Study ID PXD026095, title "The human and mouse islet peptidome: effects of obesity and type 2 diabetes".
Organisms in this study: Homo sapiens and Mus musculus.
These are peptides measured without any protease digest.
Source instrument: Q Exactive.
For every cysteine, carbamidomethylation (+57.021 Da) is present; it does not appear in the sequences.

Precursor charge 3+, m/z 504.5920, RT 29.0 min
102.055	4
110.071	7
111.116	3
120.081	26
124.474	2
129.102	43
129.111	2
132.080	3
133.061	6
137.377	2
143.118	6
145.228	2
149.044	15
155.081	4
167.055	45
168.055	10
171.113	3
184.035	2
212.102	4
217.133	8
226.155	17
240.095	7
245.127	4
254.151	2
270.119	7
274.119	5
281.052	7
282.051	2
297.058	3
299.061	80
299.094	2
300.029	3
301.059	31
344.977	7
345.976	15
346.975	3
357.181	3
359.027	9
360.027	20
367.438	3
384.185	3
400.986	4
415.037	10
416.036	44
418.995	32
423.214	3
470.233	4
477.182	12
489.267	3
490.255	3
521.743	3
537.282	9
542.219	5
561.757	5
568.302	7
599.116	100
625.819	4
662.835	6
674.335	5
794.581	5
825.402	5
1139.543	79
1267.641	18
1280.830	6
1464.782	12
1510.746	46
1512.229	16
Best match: FPKPGGSQDKSLHN (almost certain, 99%)
Modified residues: none
Formula: C66H102N20O21
Theoretical neutral mass: 1510.7528 Da
Precursor mass error: +0.9 ppm
Matched intensity: 21%
Backbone bonds with an ion: 7 of 13
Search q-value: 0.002
Source protein: Secretogranin-3 (SCG3, Q8WXD2)
Protein's organism: Homo sapiens
Residues the ladder does not order: F1-P2, G5-Q8, D9-K10, S11-L12
Identified fragments:
133.061	y1
270.119	y2
470.233	y4
357.181	y6^2
521.743	y10^2
1139.543	y11
1267.641	y12
423.214	y12^3
245.127	b2
561.757	y11-17^2
674.335	y13-17^2
217.133	a2
212.102	int PGG
542.219	int PGGSQD
110.071	imm H
120.081	imm F